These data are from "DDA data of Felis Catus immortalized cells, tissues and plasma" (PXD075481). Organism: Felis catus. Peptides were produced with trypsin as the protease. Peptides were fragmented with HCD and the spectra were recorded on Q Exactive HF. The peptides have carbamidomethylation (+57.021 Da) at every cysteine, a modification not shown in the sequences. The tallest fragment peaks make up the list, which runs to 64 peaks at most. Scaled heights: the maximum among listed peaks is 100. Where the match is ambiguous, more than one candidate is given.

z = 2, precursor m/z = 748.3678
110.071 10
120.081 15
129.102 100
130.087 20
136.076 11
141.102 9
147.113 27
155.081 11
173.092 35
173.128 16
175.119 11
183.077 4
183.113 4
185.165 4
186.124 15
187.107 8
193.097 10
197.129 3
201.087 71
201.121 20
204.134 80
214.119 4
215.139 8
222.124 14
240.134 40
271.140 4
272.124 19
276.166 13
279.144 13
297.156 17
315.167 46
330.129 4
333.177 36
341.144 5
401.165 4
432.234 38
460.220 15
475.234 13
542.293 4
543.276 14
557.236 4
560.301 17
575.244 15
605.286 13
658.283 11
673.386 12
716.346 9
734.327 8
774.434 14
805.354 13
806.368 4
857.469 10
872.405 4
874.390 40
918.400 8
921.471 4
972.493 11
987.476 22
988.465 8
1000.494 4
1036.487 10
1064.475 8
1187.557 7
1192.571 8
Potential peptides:
  (pyro)-QKGYDM(ox)TIQVEGK - secure, 99%
Modified residues: cyclisation to pyroglutamate on the N-terminus and oxidation on M6; Formula: C64H102N16O23S; Calculated monoisotopic mass: 1494.7024 Da; Matched intensity: 55%; Protein's organism: Felis catus; Neutral mass: 1494.721 Da
Marked peaks:
147.113,y1
204.134,y2
333.177,y3
560.301,y5
673.386,y6
774.434,y7
921.471,y8
240.134,b2
297.156,b3
460.220,b4
575.244,b5
1064.475,b9
129.102,y1-H2O
130.087,y1-NH3
186.124,y2-H2O
187.107,y2-NH3
315.167,y3-H2O
542.293,y5-H2O
543.276,y5-NH3
857.469,y8-CH4SO
972.493,y9-CH4SO
222.124,b2-H2O
279.144,b3-H2O
557.236,b5-H2O
658.283,b6-CH4SO
918.400,b8-H2O
197.129,internal TI-H2O
215.139,internal TI
136.076,immonium Y